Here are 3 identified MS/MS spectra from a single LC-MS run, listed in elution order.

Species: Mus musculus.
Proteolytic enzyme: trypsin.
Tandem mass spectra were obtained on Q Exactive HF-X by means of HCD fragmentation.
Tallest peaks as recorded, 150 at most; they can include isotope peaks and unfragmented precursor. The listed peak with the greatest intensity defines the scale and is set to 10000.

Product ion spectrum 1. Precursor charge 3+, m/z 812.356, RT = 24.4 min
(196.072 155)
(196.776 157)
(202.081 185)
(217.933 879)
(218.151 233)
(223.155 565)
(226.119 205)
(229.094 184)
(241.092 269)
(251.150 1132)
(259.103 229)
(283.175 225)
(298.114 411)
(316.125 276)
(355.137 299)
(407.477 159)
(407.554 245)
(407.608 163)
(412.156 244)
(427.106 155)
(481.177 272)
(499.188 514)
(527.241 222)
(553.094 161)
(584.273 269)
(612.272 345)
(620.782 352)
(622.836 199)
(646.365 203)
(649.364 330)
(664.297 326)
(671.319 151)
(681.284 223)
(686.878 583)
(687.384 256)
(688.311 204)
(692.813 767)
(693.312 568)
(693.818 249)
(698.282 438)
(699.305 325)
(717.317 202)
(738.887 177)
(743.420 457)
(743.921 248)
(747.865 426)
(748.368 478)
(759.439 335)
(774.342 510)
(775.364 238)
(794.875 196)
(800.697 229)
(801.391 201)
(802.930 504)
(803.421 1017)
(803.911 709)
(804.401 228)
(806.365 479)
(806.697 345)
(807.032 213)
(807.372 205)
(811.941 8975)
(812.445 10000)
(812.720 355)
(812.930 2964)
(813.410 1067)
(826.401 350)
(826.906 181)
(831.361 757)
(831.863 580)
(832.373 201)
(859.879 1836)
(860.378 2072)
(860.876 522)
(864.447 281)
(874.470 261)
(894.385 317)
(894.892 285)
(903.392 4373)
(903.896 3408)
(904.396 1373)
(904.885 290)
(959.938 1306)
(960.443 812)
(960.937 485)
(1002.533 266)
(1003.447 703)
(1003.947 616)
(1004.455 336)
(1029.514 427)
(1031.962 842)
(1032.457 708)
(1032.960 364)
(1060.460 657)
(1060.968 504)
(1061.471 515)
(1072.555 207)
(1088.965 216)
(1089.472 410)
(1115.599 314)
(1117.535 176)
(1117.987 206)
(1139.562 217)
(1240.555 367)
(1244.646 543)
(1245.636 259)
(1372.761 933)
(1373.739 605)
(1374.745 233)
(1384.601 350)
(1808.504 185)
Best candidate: GGSGGGGSISGGGYGSGGGSGGRYGSGGGSK
Probability correct: 0.90
Other candidates: none
Annotated peaks: 1240.56 y_15, 620.78 y_15 2+, 664.30 y_16 2+, 1384.60 y_17, 692.81 y_17 2+, 859.88 y_21 2+, 903.39 y_22 2+, 959.94 y_23 2+, 1003.45 y_24 2+, 1031.96 y_25 2+, 1060.46 y_26 2+, 1088.97 y_27 2+, 202.08 b_3, 259.10 b_4, 316.13 b_5, 717.32 b_10, 774.34 b_11, 831.36 b_12, 894.39 y_22-H2O 2+, 241.09 b_4-H2O, 298.11 b_5-H2O, 355.14 b_6-H2O, 412.16 b_7-H2O, 499.19 b_8-H2O, 612.27 b_9-H2O, 699.31 b_10-H2O, 806.37 precursor-H2O 3+, 229.09 int(GGGG), 693.31 y_17 2+ isotope, 693.82 y_17 2+ 2nd isotope, 806.70 precursor-H2O 3+ isotope, 807.03 precursor-H2O 3+ 2nd isotope, 807.37 precursor-H2O 3+ 3rd isotope, 860.38 y_21 2+ isotope, 860.88 y_21 2+ 2nd isotope, 894.89 y_22-H2O 2+ isotope, 903.90 y_22 2+ isotope, 904.40 y_22 2+ 2nd isotope, 960.44 y_23 2+ isotope, 960.94 y_23 2+ 2nd isotope, 1003.95 y_24 2+ isotope, 1004.46 y_24 2+ 2nd isotope, 1032.46 y_25 2+ isotope, 1032.96 y_25 2+ 2nd isotope, 1060.97 y_26 2+ isotope, 1061.47 y_26 2+ 2nd isotope, 1089.47 y_27 2+ isotope

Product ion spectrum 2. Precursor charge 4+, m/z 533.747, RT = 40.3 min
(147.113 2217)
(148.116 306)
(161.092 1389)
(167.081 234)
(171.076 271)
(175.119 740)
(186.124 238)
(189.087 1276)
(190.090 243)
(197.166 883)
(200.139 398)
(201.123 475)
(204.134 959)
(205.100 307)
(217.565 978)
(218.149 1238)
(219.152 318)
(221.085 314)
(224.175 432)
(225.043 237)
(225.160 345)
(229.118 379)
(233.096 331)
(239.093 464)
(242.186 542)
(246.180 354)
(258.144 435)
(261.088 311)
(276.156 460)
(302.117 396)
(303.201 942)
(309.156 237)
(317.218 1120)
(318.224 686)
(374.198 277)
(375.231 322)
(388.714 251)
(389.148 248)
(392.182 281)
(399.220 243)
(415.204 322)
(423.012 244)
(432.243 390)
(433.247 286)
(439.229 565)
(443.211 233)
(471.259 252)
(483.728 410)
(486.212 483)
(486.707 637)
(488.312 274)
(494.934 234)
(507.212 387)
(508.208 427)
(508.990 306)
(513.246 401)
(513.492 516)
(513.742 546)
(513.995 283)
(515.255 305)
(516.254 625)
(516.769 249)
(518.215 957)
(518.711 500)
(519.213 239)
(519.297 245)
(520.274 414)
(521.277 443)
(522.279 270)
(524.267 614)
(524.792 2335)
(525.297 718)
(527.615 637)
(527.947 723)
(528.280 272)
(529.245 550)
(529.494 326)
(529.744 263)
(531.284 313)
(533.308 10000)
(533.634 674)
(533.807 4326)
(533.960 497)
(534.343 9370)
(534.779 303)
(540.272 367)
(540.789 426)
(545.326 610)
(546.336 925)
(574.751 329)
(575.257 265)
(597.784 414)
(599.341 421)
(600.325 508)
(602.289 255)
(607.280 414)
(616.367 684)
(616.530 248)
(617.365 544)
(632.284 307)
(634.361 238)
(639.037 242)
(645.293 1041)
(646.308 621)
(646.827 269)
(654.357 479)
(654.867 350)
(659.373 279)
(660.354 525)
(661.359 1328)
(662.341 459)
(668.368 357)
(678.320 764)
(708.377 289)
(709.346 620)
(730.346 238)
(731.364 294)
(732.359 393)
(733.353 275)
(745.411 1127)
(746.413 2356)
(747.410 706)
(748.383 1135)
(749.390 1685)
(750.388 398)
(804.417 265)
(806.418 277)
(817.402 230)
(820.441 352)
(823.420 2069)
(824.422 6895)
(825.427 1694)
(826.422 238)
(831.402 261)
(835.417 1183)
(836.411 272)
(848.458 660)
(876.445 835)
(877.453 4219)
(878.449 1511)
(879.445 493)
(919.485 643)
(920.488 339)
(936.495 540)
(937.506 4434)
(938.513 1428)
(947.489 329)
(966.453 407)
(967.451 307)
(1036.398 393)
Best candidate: QFRTEM(ox)EDLMSSKDDVGK
Probability correct: 0.99
Other candidates: none
Annotated peaks: 147.11 y_1, 204.13 y_2, 303.20 y_3, 661.36 y_6, 748.38 y_7, 835.42 y_8, 966.45 y_9, 483.73 y_9 2+, 540.27 y_10 2+, 597.78 y_11 2+, 432.24 b_3, 186.12 y_2-H2O, 515.26 y_5-H2O, 731.36 y_7-NH3, 817.40 y_8-H2O, 415.20 b_3-NH3, 516.25 b_4-NH3, 258.14 b_4-H2O 2+, 645.29 b_5-NH3, 1036.40 b_8-NH3, 518.22 b_8-H2O 2+, 574.75 b_9-H2O 2+, 529.25 precursor-H2O 4+, 529.49 precursor-NH3 4+, 148.12 y_1 isotope, 529.74 precursor-NH3 4+ isotope, 575.26 b_9-H2O 2+ isotope, 967.45 y_9 isotope
Apparently also in the isolation window: KLYDIDVAK [z=2] - 218.15 y_2, 242.19 b_2, 317.22 y_3, 520.27 b_4, 545.33 y_5, 660.35 y_6, 823.42 y_7

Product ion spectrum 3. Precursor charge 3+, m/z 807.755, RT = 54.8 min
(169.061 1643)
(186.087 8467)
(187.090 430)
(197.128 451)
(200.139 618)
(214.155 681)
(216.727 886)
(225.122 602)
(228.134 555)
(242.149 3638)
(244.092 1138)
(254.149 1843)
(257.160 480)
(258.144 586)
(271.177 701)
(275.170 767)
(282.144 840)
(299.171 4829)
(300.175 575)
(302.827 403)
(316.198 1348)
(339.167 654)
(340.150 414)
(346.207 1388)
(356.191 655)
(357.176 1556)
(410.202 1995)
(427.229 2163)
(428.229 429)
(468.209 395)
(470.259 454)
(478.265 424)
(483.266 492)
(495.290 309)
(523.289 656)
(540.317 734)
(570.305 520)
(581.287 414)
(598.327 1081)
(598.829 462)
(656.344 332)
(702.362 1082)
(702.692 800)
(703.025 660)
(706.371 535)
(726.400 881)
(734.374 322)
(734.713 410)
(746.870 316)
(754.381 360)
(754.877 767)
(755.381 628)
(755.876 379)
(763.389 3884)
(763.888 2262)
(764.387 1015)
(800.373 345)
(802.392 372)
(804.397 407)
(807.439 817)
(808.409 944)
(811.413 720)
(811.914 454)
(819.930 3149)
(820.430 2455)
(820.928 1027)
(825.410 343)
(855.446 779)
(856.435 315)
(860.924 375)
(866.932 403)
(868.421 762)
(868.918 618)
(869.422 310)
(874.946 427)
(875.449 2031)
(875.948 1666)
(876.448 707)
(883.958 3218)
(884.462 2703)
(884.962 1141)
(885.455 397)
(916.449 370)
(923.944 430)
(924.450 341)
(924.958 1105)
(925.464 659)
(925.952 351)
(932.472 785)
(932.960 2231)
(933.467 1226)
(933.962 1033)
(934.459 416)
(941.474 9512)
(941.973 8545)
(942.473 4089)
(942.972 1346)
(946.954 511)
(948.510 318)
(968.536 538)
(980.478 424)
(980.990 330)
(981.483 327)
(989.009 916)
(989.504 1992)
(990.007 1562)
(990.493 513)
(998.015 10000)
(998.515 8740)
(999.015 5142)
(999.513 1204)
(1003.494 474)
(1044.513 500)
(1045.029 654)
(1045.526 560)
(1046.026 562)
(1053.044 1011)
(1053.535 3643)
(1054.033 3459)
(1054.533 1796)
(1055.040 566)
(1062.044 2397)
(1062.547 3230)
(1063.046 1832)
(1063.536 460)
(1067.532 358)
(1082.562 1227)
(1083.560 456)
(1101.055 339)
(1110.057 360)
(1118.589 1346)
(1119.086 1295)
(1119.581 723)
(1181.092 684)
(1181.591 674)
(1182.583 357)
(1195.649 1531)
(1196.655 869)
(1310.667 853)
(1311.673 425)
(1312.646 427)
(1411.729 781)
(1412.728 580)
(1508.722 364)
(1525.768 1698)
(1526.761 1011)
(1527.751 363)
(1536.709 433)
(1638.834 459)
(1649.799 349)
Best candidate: ANLQIDQINTDLNLERSHAQK
Probability correct: 0.99
Other candidates: none
Annotated peaks: 275.17 y_2, 346.21 y_3, 483.27 y_4, 570.31 y_5, 726.40 y_6, 855.45 y_7, 968.54 y_8, 1082.56 y_9, 1195.65 y_10, 598.33 y_10 2+, 1310.67 y_11, 1411.73 y_12, 706.37 y_12 2+, 1525.77 y_13, 763.39 y_13 2+, 1638.83 y_14, 819.93 y_14 2+, 883.96 y_15 2+, 941.47 y_16 2+, 998.02 y_17 2+, 1062.04 y_18 2+, 1118.59 y_19 2+, 186.09 b_2, 299.17 b_3, 427.23 b_4, 540.32 b_5, 257.16 y_2-H2O, 258.14 y_2-NH3, 754.38 y_13-H2O 2+, 754.88 y_13-NH3 2+, 811.41 y_14-NH3 2+, 874.95 y_15-H2O 2+, 875.45 y_15-NH3 2+, 932.47 y_16-H2O 2+, 932.96 y_16-NH3 2+, 989.01 y_17-H2O 2+, 989.50 y_17-NH3 2+, 1053.04 y_18-H2O 2+, 1053.54 y_18-NH3 2+, 169.06 b_2-NH3, 282.14 b_3-NH3, 410.20 b_4-NH3, 523.29 b_5-NH3, 271.18 a_3, 200.14 int(NL-CO), 214.16 int(LQ-CO), 228.13 int(NL), 242.15 int(LQ), 244.09 int(DQ), 356.19 int(NLQ), 357.18 int(QID), 470.26 int(LQID), 187.09 b_2 isotope, 300.18 b_3 isotope, 428.23 b_4 isotope, 598.83 y_10 2+ isotope, 755.38 y_13-NH3 2+ isotope, 755.88 y_13-NH3 2+ 2nd isotope, 763.89 y_13 2+ isotope, 764.39 y_13 2+ 2nd isotope, 811.91 y_14-NH3 2+ isotope, 820.43 y_14 2+ isotope, 820.93 y_14 2+ 2nd isotope, 875.95 y_15-NH3 2+ isotope, 876.45 y_15-NH3 2+ 2nd isotope, 884.46 y_15 2+ isotope, 884.96 y_15 2+ 2nd isotope, 933.47 y_16-NH3 2+ isotope, 933.96 y_16-NH3 2+ 2nd isotope, 934.46 y_16-NH3 2+ 3rd isotope, 941.97 y_16 2+ isotope, 942.47 y_16 2+ 2nd isotope, 942.97 y_16 2+ 3rd isotope, 990.01 y_17-NH3 2+ isotope, 998.52 y_17 2+ isotope, 999.02 y_17 2+ 2nd isotope, 999.51 y_17 2+ 3rd isotope, 1054.03 y_18-NH3 2+ isotope, 1054.53 y_18-NH3 2+ 2nd isotope, 1055.04 y_18-NH3 2+ 3rd isotope, 1062.55 y_18 2+ isotope, 1063.05 y_18 2+ 2nd isotope, 1083.56 y_9 isotope, 1119.09 y_19 2+ isotope, 1119.58 y_19 2+ 2nd isotope, 1196.66 y_10 isotope, 1311.67 y_11 isotope, 1412.73 y_12 isotope, 1526.76 y_13 isotope, 1527.75 y_13 2nd isotope